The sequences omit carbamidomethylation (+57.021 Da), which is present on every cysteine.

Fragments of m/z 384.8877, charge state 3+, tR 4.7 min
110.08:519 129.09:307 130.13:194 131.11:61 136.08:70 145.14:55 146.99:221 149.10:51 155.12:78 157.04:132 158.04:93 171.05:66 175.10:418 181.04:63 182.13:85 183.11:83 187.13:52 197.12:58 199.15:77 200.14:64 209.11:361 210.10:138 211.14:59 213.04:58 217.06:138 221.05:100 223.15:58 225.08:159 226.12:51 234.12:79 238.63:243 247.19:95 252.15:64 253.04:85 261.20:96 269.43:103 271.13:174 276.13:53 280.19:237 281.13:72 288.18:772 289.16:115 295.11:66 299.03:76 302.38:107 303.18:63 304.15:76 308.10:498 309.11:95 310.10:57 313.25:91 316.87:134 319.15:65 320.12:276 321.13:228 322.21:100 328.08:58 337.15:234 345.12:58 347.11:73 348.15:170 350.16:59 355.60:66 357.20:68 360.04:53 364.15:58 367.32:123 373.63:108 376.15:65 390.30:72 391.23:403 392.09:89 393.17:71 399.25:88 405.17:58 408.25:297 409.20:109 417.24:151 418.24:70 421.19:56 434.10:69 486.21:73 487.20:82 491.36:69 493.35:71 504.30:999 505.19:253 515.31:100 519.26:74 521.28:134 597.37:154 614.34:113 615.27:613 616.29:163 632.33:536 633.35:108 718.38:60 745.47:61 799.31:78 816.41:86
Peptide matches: {"KAHALQSELR": "99%"}
Mods: none
Calculated monoisotopic mass: 1151.6411 Da
Mass error: +0.1 ppm
Intensity explained: 45%
Organism: Homo sapiens
Precursor neutral mass: 1151.641 Da
Peak identities: 110.08 (imm H), 175.10 (y1), 182.13 (b2-H2O), 209.11 (y3^2), 261.20 (b5^2), 271.13 (y2-NH3), 288.18 (y2), 319.15 (b3-H2O), 320.12 (b3-NH3), 337.15 (b3), 391.23 (b4-NH3), 392.09 (b4-NH3 iso1), 399.25 (y3-H2O), 408.25 (b4), 409.20 (b4 iso1), 417.24 (y3), 486.21 (y4-H2O), 487.20 (y4-NH3), 504.30 (y4), 505.19 (y4 iso1), 521.28 (b5), 632.33 (y5), 633.35 (y5 iso1), 718.38 (b7-H2O), 745.47 (y6), 816.41 (y7)

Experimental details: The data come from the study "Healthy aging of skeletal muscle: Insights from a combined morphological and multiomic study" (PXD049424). Organism(s): Homo sapiens. Experimental condition: material: skeletal muscle biopsy; clinical group: healthy (no neuromuscular disorder); extract: whole tissue protein lysate, tryptic digest. Enzyme used for proteolysis: trypsin. MS/MS on Orbitrap Fusion Lumos, fragmentation by HCD. MS2 resolution: low (0.5 m/z tolerance).